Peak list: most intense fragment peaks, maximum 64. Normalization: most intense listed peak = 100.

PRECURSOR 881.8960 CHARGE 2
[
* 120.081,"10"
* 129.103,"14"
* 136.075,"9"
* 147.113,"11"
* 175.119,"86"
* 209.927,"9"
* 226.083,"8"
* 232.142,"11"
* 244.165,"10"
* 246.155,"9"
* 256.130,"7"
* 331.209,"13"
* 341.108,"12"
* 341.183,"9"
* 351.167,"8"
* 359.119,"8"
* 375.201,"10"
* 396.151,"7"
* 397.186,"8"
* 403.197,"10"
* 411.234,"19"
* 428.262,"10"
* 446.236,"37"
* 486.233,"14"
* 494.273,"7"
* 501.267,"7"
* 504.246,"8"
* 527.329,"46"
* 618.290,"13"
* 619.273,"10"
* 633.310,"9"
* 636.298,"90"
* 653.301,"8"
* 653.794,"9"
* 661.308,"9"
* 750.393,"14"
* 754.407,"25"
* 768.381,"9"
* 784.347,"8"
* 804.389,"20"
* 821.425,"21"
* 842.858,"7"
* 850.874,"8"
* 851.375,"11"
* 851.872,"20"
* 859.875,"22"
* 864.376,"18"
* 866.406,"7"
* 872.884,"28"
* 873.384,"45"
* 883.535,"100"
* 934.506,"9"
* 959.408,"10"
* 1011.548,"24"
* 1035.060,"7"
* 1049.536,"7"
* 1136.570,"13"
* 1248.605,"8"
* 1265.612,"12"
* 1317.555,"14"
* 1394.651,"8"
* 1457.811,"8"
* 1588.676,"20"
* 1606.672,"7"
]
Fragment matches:
immonium F: 120.081
immonium Y: 136.075
y1: 175.119
y3: 375.201
y4: 446.236
b6: 661.308
y7: 804.389
precursor-18^2: 872.884
precursor-17^2: 873.384
b8: 959.408
b11: 1317.555
b14: 1588.676
Call: GYGFVHFETQEAAER and a sodium ion in place of a proton (+21.982 Da), position not fixed by the fragments, probability 0.40

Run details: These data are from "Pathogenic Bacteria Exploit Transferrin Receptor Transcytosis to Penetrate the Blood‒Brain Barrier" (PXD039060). The analysed material came from Homo sapiens. Proteolysis: trypsin. Measured on Q Exactive HF (HCD).